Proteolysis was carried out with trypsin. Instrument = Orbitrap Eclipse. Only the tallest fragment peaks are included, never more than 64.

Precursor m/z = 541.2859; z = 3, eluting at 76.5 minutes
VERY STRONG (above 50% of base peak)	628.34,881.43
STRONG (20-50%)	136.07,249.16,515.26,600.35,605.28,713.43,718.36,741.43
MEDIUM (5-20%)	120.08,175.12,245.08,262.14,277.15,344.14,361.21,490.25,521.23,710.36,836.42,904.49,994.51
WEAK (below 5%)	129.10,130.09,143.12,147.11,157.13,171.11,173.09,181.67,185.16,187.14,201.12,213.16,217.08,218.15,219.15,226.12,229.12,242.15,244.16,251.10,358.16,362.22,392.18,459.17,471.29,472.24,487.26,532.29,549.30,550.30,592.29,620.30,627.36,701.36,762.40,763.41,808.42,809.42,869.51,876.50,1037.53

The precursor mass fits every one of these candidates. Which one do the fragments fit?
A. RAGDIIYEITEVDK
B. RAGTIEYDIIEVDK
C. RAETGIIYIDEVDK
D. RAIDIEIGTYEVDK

Which one? C, RAETGIIYIDEVDK. Ion types: b and y; matched: 4 for A, 6 for B, 12 for C and 4 for D.

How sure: high
Peaks accounted for:
147.11  y1
262.14  y2
361.21  y3
490.25  y4
605.28  y5
718.36  y6
881.43  y7
994.51  y8
515.26  b5
628.34  b6
741.43  b7
904.49  b8
129.10  y1-H2O
130.09  y1-NH3
472.24  y4-H2O
487.26  a5
600.35  a6
713.43  a7
876.50  a8
143.12  int GI-CO
171.11  int GI
201.12  int ID-CO
217.08  int DE-CO
229.12  int ID
245.08  int DE
249.16  int IY-CO
277.15  int IY
344.14  int DEV
358.16  int IDE
392.18  int YID
459.17  int DEVD
521.23  int YIDE
136.07  imm(Y)